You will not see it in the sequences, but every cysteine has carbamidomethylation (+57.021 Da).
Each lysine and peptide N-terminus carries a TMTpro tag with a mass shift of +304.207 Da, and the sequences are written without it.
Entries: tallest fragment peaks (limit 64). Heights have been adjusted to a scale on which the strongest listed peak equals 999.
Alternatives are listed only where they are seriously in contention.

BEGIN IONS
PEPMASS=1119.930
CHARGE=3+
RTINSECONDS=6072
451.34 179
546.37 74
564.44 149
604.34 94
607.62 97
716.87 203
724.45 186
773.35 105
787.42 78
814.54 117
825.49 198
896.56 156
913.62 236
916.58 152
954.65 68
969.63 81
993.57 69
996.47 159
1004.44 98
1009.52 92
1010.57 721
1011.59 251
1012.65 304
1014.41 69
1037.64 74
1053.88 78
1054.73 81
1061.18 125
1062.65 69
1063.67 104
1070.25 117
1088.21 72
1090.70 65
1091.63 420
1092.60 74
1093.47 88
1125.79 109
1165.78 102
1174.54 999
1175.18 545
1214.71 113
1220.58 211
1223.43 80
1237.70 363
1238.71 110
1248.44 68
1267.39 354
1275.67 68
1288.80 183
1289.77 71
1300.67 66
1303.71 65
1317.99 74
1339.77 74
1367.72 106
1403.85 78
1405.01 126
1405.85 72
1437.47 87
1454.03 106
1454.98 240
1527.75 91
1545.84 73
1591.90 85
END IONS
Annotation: 451.34 (y1), 564.44 (y2), 724.45 (y3), 825.49 (y4), 896.56 (y5), 1010.57 (y6), 1237.70 (y8), 604.34 (b3), 814.54 (b5), 913.62 (b6), 1012.65 (b7), 1125.79 (b8), 1288.80 (b9), 1403.85 (b10), 1591.90 (b12), 1004.44 (b16++), 1061.18 (b17++), 1174.54 (b19++), 1267.39 (b21++), 1317.99 (b22++), 546.37 (y2-H2O), 993.57 (y6-NH3), 787.42 (b12-H2O++), 1165.78 (b19-H2O++), 1011.59 (y6 iso1), 1238.71 (y8 iso1), 1289.77 (b9 iso1)
Proposed peptides:
1. ADIPLVVLYDTSGEDDININATCLK | very high
Formula: C135[13C]14H243N31[15N]4O49S; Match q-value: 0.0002; From protein: Tudor domain-containing protein 7 (TDRD7, Q8NHU6); Residues: 612-636; Protein's organism: Homo sapiens; Observed mass: 3356.768 Da; Stretches of unproven order: A1-I3, P4-L5, T11-S12, G13-D16, N18-I19

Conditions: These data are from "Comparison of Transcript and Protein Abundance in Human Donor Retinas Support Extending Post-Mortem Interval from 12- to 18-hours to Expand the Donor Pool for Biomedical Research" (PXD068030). Taxonomy: Homo sapiens. Recorded for this sample: material: retina (macular punch inferior to fovea); mixed in multiplex: post-mortem interval 12 h and 18 h, 7 donors; fraction: high pH fraction 27% acetonitrile. Proteins were digested with trypsin. MS/MS on Orbitrap Eclipse, fragmentation by CID. Expect fragment mass errors of up to 0.5 m/z.